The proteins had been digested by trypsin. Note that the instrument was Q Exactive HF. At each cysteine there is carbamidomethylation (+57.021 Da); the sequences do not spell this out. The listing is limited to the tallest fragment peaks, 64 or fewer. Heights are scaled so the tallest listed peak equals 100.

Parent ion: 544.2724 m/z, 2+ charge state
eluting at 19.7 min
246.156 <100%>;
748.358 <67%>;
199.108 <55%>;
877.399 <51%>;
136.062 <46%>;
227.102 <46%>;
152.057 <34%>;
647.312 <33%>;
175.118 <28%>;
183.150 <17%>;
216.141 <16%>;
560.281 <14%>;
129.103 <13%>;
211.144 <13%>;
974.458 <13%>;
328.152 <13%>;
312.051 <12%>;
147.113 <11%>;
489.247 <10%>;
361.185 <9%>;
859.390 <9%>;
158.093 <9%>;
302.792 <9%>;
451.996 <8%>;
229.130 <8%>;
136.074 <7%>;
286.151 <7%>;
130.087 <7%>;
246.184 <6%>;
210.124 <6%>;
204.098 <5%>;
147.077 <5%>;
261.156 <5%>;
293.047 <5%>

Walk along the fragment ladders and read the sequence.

At charge 2+, a precursor m/z of 544.2724 gives a neutral mass of 1086.530 Da.

y series, reading in from the C-terminus, initial value water plus a proton (19.018):
y1 175.118: +156.100 = R
y2 246.156: +71.038 = A
y3 361.185: +115.029 = D
y4 489.247: +128.062 = Q
y5 560.281: +71.034 = A
y6 647.312: +87.031 = S
y7 748.358: +101.046 = T
y8 877.399: +129.041 = E
y9 974.458: +97.059 = P
Final y -> MH+: 113.08 = L/I

LPETSAQDAR is the matched peptide, and its calculated mass is 1086.531 Da. Caveat: nothing in these steps tells L from I.

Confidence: secure, 99%
Ion assignments:
- 175.118: y1
- 246.156: y2
- 361.185: y3
- 489.247: y4
- 560.281: y5
- 647.312: y6
- 748.358: y7
- 877.399: y8
- 974.458: y9
- 211.144: b2
- 158.093: y1-NH3
- 229.130: y2-NH3
- 859.390: y8-H2O
- 183.150: a2
- 199.108: internal-PE-CO
- 227.102: internal-PE
- 328.152: internal-PET